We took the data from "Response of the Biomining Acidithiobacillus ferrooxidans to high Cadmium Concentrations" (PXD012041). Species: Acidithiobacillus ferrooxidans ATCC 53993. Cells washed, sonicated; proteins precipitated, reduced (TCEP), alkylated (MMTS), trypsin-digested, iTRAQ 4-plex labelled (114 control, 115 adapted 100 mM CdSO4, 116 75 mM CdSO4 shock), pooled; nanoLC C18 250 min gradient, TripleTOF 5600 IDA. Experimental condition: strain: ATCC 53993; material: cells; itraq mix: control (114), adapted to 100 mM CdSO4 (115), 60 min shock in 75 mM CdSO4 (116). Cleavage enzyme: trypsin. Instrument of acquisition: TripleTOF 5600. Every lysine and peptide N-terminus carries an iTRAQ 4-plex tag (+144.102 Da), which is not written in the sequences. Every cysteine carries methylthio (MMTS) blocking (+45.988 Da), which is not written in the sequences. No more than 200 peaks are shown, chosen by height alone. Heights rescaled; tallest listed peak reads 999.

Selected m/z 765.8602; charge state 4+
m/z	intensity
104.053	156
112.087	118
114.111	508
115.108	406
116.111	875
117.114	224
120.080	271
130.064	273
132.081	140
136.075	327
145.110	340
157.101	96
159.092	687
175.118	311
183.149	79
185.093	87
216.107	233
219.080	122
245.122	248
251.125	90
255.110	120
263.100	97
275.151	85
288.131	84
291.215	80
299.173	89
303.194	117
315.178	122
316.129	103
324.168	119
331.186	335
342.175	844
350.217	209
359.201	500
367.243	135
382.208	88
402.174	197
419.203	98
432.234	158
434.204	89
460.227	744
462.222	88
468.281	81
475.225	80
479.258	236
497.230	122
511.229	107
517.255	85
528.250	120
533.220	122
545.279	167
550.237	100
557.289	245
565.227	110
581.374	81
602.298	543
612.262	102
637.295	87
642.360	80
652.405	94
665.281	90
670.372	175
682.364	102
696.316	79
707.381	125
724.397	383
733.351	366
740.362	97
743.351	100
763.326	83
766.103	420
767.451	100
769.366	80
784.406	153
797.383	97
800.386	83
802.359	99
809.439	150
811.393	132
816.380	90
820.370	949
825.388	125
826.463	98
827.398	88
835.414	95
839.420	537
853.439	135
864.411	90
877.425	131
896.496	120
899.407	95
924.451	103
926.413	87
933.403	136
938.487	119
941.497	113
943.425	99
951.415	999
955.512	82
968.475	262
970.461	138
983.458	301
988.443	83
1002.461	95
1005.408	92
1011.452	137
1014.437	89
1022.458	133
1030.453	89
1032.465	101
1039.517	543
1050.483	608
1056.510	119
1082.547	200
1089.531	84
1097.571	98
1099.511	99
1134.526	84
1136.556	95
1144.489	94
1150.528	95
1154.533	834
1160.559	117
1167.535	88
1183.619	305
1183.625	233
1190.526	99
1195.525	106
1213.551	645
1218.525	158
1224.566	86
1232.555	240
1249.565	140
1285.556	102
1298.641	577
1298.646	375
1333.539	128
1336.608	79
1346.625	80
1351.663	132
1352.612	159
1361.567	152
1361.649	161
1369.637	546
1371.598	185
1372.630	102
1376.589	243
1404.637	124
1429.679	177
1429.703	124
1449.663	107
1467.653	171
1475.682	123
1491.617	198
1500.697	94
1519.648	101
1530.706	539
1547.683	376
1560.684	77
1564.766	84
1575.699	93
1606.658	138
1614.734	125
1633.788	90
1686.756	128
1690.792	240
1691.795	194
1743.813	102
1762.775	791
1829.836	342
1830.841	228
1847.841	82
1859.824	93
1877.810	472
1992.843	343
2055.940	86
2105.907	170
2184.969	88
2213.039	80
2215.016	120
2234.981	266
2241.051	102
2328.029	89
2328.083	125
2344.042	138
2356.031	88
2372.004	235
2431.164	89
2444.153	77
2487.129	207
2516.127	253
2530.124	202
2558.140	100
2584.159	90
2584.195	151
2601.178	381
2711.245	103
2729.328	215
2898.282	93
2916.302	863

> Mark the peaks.
175.118 y1 +R; 359.201 y3 +PS; 545.279 y4 +W; 602.298 y5 +G; 733.351 y6 +M; 820.370 y7 +S; 951.415 y8 +M; 1050.483 y9 +V; 1213.551 y10 +Y; 1369.637 y11 +R; 816.380 y13(2+) +FD; 1762.775 y14 +M; 1877.810 y15 +D; 1992.843 y16 +D; 2105.907 y17 +I; 2234.981 y18 +E; 2601.178 y21 +PLR; 331.186 b1 +W; 460.227 b2 +E; 557.289 b3 +P; 670.372 b4 +L; 826.463 b5 +R; 955.512 b6 +E; 1183.625 b8 +ID; 1298.646 b9 +D; 1429.679 b10 +M; 1847.841 b13 +FDR; 924.451 b13(2+); 2241.051 b16 +YVM; 2328.083 b17 +S; 2516.127 b19 +MG; 245.122 y2-17; 342.175 y3-17; 528.250 y4-17; 802.359 y7-18; 402.174 y7-17(2+); 933.403 y8-18; 1032.465 y9-18; 1195.525 y10-18; 1352.612 y11-17; 1467.653 y12-17; 1614.734 y13-17; 1859.824 y15-18; 2487.129 y20-17; 2584.195 y21-17; 809.439 b5-17; 938.487 b6-17; 1829.836 b13-18; 1249.565 b19-18(2+); 303.194 a1; 432.234 a2; 2213.039 a16; 1530.706 prec(2+); 219.080 internal MS; 263.100 internal FD; 367.243 internal PLR; 419.203 internal FDR; 550.237 internal MFDR; 724.397 internal PLREID; 104.053 imm(M); 112.087 imm(R-17); 120.080 imm(F); 136.075 imm(Y); 159.092 imm(W); 145.110 intact tag; 114.111 tag reporter; 115.108 tag reporter; 116.111 tag reporter; 117.114 tag reporter; 1830.841 b13-18 iso1

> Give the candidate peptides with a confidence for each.
WEPLREIDDMFDRYVMSMGWPSR - 99%

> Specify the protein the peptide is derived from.
Hsp20/alpha crystallin family protein (DN052_15375, A0A2W1KDV3), residues 6 to 28.

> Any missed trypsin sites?
2 (after R5 and R13).

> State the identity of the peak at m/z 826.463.
At m/z 826.463: b5, corresponding to the first 5 residues (WEPLR), charge 1+.

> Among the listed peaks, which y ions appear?
y1, y3, y4, y5, y6, y7, y8, y9, y10, y11, y13, y14, y15, y16, y17, y18 and y21.